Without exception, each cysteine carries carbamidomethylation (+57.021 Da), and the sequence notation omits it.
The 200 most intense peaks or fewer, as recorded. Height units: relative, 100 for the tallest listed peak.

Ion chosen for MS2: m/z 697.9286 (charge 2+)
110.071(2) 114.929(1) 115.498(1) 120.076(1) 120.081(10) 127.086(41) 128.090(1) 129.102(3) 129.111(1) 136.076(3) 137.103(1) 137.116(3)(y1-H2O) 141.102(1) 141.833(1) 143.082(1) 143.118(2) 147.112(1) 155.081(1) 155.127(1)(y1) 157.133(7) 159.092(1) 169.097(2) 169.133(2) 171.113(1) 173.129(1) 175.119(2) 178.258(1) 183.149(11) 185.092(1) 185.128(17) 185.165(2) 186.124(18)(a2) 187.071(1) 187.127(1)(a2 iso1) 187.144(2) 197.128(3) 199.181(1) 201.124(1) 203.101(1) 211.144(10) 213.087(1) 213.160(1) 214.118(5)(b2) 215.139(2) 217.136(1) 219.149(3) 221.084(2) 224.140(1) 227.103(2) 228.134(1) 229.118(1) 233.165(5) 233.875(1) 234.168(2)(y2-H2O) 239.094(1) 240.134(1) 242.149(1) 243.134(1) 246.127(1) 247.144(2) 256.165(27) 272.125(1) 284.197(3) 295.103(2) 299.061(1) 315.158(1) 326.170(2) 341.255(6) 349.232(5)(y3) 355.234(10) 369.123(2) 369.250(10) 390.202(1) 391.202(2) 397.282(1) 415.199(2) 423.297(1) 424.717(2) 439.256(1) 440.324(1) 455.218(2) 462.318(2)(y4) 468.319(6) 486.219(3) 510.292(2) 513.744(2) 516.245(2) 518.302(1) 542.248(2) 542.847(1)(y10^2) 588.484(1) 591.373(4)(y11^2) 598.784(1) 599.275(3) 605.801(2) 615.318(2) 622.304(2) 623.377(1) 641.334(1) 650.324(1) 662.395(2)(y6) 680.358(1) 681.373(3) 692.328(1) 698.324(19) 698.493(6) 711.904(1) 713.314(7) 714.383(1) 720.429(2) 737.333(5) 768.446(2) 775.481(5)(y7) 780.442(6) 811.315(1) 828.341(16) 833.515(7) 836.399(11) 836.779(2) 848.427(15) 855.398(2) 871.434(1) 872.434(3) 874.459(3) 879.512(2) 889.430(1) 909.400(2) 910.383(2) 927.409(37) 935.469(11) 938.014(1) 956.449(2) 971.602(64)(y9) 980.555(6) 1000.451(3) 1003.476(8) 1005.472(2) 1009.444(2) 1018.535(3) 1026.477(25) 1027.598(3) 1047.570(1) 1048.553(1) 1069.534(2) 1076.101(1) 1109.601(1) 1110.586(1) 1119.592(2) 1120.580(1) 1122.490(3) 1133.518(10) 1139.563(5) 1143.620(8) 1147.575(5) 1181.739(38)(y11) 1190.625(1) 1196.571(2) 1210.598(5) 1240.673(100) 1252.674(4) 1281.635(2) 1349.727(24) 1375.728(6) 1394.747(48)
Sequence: NVPLPVIAELPPK[Label:13C(6)15N(2)]
ID confidence: very likely, 95%
Mods: a heavy SILAC label on K13; Calculated monoisotopic mass: 1393.8424 Da; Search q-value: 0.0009

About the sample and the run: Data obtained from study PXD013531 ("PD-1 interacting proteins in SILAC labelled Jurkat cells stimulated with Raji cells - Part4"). Organism of origin: Homo sapiens. Conditions of this sample: strain: Jurkat T cells with heavy-labelled Raji B cells; material: PD-1-OST affinity-purified complexes from cell lysate; extract: Strep-Tactin affinity purification. Peptides were generated by digestion with trypsin. Spectra were acquired on Orbitrap Fusion Lumos. Where isotope peaks gave a fragment's charge, it was converted to its singly charged m/z.